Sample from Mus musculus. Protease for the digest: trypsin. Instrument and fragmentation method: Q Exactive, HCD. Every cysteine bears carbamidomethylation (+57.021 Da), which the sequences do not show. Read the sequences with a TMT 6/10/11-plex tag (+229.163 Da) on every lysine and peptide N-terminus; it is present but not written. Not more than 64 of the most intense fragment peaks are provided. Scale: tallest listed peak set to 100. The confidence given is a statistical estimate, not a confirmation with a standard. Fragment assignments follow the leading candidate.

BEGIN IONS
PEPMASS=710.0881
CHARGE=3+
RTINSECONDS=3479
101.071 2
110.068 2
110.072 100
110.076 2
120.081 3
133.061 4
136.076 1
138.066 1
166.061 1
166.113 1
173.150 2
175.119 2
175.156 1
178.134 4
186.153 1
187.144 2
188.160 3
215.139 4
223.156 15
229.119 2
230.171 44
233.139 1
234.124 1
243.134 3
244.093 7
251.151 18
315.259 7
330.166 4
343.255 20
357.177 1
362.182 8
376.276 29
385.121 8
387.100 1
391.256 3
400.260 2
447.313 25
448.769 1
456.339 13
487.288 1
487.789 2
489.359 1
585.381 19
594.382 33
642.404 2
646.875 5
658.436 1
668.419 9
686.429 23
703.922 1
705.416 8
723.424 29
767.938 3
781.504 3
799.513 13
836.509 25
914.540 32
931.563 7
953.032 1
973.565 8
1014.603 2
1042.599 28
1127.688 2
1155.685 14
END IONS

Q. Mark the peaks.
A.
mz,ion
376.276,y1
447.313,y2
594.382,y3
723.424,y4
836.509,y5
973.565,y6
487.288,y6++
343.255,b1
456.339,b2
585.381,b3
686.429,b4
799.513,b5
914.540,b6
1042.599,b7
1155.685,b8
646.875,b9++
767.938,b11++
705.416,y4-H2O
668.419,b4-H2O
781.504,b5-H2O
315.259,a1
658.436,a4
1014.603,a7
1127.688,a8
187.144,internal-TI-CO
215.139,internal-TI
223.156,internal-LH-CO
229.119,internal-ID
243.134,internal-LE
244.093,internal-DQ
251.151,internal-LH
330.166,internal-TID
357.177,internal-IDQ
101.071,immonium Q
110.072,immonium H
120.081,immonium F
230.171,whole tag

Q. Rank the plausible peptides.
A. LLETIDQLHLEFAK - 99%

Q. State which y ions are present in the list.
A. y1, y2, y3, y4, y5 and y6.

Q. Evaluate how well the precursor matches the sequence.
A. By calculation the m/z is 710.0855, which means an error of +3.7 ppm.

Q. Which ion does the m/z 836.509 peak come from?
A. The peak at m/z 836.509 comes from y5, that is, the last 5 residues (LEFAK), charge 1+.